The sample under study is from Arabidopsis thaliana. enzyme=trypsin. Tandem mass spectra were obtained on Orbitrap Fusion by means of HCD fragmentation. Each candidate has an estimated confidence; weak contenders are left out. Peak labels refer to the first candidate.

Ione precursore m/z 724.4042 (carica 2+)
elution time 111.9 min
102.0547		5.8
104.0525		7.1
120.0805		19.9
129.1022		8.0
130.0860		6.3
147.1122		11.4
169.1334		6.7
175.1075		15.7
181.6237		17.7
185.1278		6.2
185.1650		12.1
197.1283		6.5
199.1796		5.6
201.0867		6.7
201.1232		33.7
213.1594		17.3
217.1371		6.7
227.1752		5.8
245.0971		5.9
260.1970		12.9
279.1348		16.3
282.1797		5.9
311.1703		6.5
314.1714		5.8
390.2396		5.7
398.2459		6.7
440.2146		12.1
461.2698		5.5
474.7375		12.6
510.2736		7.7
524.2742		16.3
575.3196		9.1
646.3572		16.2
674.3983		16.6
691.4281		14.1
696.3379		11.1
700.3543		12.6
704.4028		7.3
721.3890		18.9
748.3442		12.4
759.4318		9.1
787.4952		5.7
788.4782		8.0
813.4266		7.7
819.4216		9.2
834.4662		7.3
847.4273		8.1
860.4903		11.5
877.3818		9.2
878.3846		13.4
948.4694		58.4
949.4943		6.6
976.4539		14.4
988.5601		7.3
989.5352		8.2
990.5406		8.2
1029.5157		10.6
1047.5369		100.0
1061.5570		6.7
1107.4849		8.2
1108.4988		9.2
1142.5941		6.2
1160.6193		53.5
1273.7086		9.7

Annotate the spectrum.
  175.1075 y2
  201.1232 b2
  704.4028 b6
  819.4216 b7
  948.4694 b8
  474.7375 b8^2
  1047.5369 b9
  524.2742 b9^2
  1160.6193 b10
  1273.7086 b11
  1029.5157 b9-H2O
  185.1650 int. VI-CO
  199.1796 int. IL-CO
  213.1594 int. VI
  227.1752 int. IL
  102.0547 imm(E)
  120.0805 imm(F)

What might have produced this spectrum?
LSFKDIDEVILVG (0.99)

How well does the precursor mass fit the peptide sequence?
Compared with the calculated m/z (724.4058), the error amounts to -2.2 ppm.

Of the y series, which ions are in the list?
y2.

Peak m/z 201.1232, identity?
The peak at m/z 201.1232 belongs to b2, i.e. the first 2 residues (LS), charge 1+.